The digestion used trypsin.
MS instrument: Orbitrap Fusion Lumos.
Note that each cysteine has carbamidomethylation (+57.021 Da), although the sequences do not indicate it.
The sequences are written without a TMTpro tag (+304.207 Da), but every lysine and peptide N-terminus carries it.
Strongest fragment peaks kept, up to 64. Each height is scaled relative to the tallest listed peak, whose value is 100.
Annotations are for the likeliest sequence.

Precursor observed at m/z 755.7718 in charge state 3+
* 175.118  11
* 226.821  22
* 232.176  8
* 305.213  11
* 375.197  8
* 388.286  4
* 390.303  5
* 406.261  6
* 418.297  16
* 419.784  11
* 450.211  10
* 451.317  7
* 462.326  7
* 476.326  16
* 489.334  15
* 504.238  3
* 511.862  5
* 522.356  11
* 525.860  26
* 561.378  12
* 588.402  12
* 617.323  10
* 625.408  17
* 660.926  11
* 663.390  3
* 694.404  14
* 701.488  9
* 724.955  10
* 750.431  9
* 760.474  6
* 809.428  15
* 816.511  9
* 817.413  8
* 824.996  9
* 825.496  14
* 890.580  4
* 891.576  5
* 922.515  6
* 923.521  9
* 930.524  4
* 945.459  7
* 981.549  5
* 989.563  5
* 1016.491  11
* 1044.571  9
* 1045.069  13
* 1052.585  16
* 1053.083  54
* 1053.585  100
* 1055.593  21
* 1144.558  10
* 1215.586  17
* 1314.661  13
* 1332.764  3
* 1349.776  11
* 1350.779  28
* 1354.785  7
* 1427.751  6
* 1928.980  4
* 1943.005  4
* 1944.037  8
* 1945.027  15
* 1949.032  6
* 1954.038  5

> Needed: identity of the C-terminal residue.
R, that is, arginine.

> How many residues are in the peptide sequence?
15 residues in total.

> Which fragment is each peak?
m/z 175.118: y1
m/z 375.197: y3
m/z 504.238: y4
m/z 617.323: y5
m/z 945.459: y8
m/z 1016.491: y9
m/z 1144.558: y10
m/z 1215.586: y11
m/z 1314.661: y12
m/z 1427.751: y13
m/z 930.524: y14²⁺
m/z 406.261: b1
m/z 419.784: b2²⁺
m/z 476.326: b3²⁺
m/z 525.860: b4²⁺
m/z 561.378: b5²⁺
m/z 625.408: b6²⁺
m/z 660.926: b7²⁺
m/z 724.955: b8²⁺
m/z 760.474: b9²⁺
m/z 824.996: b10²⁺
m/z 305.213: whole tag
m/z 825.496: b10²⁺ isotope

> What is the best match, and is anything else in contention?
1. TKIVAQAQAEIEAER (very strong, 99%)

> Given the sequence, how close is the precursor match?
The calculated m/z is 755.7735, so the error is -2.2 ppm.